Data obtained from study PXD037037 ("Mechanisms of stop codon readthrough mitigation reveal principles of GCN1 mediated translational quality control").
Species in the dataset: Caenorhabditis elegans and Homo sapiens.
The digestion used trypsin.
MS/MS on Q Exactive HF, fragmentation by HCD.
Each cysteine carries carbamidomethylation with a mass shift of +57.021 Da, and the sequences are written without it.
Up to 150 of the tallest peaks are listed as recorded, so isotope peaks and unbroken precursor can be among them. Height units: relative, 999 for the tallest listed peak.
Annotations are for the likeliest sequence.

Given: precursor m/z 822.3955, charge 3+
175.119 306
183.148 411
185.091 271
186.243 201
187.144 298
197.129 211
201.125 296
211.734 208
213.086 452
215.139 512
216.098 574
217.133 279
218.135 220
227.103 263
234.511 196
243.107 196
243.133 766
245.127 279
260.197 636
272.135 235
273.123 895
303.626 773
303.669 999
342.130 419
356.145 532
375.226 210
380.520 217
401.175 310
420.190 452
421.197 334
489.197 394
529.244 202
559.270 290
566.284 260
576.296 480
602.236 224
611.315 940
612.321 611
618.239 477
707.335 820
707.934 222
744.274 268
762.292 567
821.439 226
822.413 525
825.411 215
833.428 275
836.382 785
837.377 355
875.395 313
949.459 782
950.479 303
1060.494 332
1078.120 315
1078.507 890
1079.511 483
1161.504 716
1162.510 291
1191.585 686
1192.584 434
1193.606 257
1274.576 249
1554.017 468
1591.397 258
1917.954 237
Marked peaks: 185.091 = a2, 201.125 = internal IS, 213.086 = b2, 215.139 = internal LE-CO, 216.098 = internal SQ, 243.133 = internal LE, 260.197 = y2, 342.130 = b3, 375.226 = y3, 489.197 = b4, 559.270 = y5-NH3, 576.296 = y5, 618.239 = b5, 707.335 = y6, 744.274 = b7-H2O, 762.292 = b7, 836.382 = y7, 949.459 = y8, 1060.494 = y9-H2O, 1078.507 = y9, 1079.511 = y9+i, 1161.504 = b11, 1162.510 = b11+i, 1191.585 = y10, 1192.584 = y10+i, 1274.576 = b12
Shortlist:
#1 PDEFESGISQALLELEMNSDLK 99%
Modified residues: none
Share of listed intensity explained: 48%
Bonds covered: 14 of 21
From protein: Small ribosomal subunit protein eS7 (RPS7, P62081)
Organism: Homo sapiens
Observed mass: 2464.165 Da
Order not shown by the fragments: P1-D2, S6-G7, I8-A11, N18-S19, L21-K22